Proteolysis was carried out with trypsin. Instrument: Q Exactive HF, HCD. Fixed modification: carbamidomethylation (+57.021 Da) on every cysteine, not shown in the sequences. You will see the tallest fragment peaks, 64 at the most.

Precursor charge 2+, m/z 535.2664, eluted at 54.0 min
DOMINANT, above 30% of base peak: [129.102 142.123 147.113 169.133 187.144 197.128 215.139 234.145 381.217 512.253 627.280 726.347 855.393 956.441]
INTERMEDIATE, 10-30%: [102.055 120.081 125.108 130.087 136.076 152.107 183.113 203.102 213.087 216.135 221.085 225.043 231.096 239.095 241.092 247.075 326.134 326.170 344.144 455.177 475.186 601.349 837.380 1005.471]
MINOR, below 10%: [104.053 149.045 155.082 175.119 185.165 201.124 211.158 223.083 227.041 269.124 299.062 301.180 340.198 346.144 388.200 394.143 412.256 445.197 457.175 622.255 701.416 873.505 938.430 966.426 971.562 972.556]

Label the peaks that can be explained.
147.113 = y1, 234.145 = y2, 381.217 = y3, 512.253 = y4, 627.280 = y5, 726.347 = y6, 855.393 = y7, 956.441 = y8, 215.139 = b2, 129.102 = y1-H2O, 130.087 = y1-NH3, 216.135 = y2-H2O, 837.380 = y7-H2O, 938.430 = y8-H2O, 197.128 = b2-H2O, 326.170 = b3-H2O, 187.144 = a2, 203.102 = internal TE-CO, 213.087 = internal TE-H2O, 231.096 = internal TE, 247.075 = internal DM, 326.134 = internal EVD-H2O, 344.144 = internal EVD, 346.144 = internal VDM, 394.143 = internal DMF, 475.186 = internal EVDM, 102.055 = imm E, 104.053 = imm M, 120.081 = imm F

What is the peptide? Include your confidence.
LTEVDMFSK (confident)

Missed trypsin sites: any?
There are none.

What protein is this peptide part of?
2-dehydropantoate 2-reductase (CD630_01880, Q18CT0), residues 270 to 278.

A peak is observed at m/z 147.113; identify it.
That peak, m/z 147.113, is y1: the last residue (K), charge 1+.

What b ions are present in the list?
b2.